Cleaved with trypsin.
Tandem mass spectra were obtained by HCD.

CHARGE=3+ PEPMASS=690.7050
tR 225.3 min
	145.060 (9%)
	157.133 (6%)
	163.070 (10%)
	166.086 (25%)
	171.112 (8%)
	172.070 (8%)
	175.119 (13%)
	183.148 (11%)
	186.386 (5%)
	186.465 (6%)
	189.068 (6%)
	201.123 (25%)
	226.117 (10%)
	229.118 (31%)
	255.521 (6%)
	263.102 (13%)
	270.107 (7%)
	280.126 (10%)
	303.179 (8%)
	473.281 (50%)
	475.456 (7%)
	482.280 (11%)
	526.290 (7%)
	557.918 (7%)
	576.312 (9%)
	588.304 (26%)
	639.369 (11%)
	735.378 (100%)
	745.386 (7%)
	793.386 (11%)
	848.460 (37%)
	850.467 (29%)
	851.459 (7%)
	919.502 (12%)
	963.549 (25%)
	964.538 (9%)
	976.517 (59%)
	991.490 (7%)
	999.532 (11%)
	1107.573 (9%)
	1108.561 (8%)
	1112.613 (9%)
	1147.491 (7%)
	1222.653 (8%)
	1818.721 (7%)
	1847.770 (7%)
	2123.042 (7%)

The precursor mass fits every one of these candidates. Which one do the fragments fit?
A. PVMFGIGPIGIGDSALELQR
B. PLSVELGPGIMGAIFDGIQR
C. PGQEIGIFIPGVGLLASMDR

Candidate B. Count of matched b and y ions: 2 for A, 14 for B and 1 for C.

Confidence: very high
Labelled peaks: 171.112 = int. LG, 175.119 = y1, 183.148 = a2, 189.068 = int. MG, 201.123 = int. LS, 229.118 = int. VE, 263.102 = int. FD, 303.179 = y2, 473.281 = y4, 526.290 = b5, 588.304 = y5, 639.369 = b6, 735.378 = y6, 848.460 = y7, 850.467 = b9, 919.502 = y8, 963.549 = b10, 976.517 = y9, 1107.573 = y10, 1222.653 = b13